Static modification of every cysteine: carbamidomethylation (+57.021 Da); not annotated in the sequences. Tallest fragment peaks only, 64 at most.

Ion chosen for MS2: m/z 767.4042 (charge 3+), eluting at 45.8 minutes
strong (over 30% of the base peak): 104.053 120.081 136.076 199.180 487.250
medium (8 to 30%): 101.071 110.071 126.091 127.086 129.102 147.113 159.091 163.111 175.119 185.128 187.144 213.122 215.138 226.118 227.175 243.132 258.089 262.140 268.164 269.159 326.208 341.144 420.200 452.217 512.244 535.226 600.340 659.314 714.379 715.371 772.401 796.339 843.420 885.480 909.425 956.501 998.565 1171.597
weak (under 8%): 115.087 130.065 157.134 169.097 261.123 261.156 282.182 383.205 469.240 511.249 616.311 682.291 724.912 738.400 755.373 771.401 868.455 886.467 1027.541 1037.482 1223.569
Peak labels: y1 +K (147.113), y2 +D (262.140), y4 +PQ (487.250), y5 +L (600.340), y6 +N (714.379), y7 +E (843.420), y8 +L (956.501), y9 +A (1027.541), y11 +GS (1171.597), b2 +LI (227.175), b7 (885.480), b8 +L (998.565), y1-H2O (129.102), y4-H2O (469.240), b7-NH3 (868.455), a2 (199.180), internal AL-CO (157.134), internal AL (185.128), internal LE-CO (215.138), internal PQ (226.118), internal LE (243.132), internal PK[Carbamyl] (269.159), internal PQD (341.144), internal PK[Carbamyl]N (383.205), internal PK[Carbamyl]NE (512.244), internal PK[Carbamyl]NEF (659.314), internal PK[Carbamyl]NEFL (772.401), imm Q (101.071), imm M (104.053), imm F (120.081)
First choice: LIPK[Carbamyl]NEFLMGSALENLPQDK
Confidence in the match: fairly high, 90%
Other possibilities: none in contention
Elemental formula: C102H166N26O32S | Calculated monoisotopic mass: 2299.1882 Da | Precursor error: +1.1 ppm | Backbone bonds with an ion: 12 of 19 | Species: Streptomyces coelicolor | Precursor neutral mass: 2299.191 Da

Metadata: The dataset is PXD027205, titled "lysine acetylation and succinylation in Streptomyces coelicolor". Organism(s): Streptomyces coelicolor. The study maps lysine acetylation and succinylation in Streptomyces coelicolor and tests how deleting the sirtuin-type deacylases CobB1 and CobB2 changes them. Wild type was profiled for the acetylome, and wild type, ∆SccobB1 and ∆SccobB2 were quantified in three biological replicates after antibody enrichment of acetylated or succinylated peptides. Sample conditions: strain: M145; material: mycelium cells; medium: TSB with 50 mM glucose; time: log phase, 2 days. The digestion used trypsin. Data were collected with HCD fragmentation on Q Exactive HF-X.